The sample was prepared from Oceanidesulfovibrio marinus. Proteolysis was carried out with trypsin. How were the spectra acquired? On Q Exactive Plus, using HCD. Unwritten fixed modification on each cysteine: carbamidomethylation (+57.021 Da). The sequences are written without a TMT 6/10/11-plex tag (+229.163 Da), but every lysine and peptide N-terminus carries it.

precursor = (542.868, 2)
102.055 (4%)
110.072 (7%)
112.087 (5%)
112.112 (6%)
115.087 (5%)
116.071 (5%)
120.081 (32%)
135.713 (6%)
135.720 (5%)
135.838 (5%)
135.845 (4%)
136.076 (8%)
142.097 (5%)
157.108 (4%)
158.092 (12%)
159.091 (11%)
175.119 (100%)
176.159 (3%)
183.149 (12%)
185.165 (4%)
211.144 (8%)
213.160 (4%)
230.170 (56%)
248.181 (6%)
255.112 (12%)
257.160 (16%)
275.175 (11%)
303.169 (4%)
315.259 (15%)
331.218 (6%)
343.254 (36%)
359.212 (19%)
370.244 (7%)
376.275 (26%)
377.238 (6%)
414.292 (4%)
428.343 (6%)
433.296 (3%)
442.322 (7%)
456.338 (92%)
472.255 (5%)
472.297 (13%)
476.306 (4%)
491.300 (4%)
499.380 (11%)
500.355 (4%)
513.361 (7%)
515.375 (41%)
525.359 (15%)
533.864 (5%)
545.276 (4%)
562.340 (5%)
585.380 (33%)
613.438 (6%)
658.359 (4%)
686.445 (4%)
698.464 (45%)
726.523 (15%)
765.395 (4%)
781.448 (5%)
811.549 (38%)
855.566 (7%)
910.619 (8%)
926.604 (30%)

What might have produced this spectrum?
EILILVR
Probability correct: 99%
Next best: none found

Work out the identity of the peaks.
102.055 is Imm-E; 112.087 is Imm-R-NH3; 157.108 is y1-H2O; 158.092 is y1-NH3; 175.119 is y1; 230.170 is whole tag; 257.160 is y2-NH3; 331.218 is a1; 359.212 is b1; 370.244 is y3-NH3; 472.297 is b2; 500.355 is y4; 533.864 is precursor-H2O^2; 585.380 is b3; 613.438 is y5; 698.464 is b4; 726.523 is y6; 811.549 is b5; 910.619 is b6

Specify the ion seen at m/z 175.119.
Ion: y1. m/z: 175.119. Corresponds to the last residue (R), charge 1+.

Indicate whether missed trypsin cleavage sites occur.
None were missed.

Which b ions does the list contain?
b1, b2, b3, b4, b5 and b6.